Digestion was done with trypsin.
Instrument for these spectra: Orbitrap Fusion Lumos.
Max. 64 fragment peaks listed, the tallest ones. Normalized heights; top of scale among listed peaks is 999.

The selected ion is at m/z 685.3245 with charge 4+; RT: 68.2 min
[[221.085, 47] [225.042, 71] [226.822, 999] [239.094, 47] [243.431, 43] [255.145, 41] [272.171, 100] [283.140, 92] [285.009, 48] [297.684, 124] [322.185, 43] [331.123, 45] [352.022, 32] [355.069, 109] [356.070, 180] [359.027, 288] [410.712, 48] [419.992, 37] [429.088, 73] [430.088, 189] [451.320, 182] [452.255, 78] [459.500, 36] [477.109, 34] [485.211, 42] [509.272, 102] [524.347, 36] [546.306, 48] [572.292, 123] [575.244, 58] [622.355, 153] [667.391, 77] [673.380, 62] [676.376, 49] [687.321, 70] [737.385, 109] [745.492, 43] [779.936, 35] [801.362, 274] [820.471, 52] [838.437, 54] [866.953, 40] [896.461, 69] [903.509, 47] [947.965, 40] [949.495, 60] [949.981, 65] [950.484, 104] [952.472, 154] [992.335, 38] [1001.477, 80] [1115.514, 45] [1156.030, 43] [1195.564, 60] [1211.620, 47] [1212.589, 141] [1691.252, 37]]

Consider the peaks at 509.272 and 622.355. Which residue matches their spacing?
The gap amounts to 113.083; the matching residue is leucine or isoleucine (L/I) at residue mass 113.084.

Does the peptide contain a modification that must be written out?
Yes - a TMTpro tag on the N-terminus and oxidation on M1.

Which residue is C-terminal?
Residue: arginine (R).

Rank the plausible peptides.
[TMTpro]-M[Oxidation]GIDTNPANYEPNSINDNWPR - near certain, 99%

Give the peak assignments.
y2-NH3 (255.145), y2 (272.171), NPA internal (283.140), DTN internal (331.123), b1 (452.255), b2 (509.272), y4 (572.292), PANYE internal (575.244), b3 (622.355), b4-CH4SO (673.380), y5 (687.321), b4 (737.385), y6 (801.362), b5 (838.437), b6 (952.472), y8 (1001.477), y9 (1115.514), y10-NH3 (1195.564), y10 (1212.589)

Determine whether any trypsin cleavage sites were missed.
It has none.

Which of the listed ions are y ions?
y2, y4, y5, y6, y8, y9 and y10.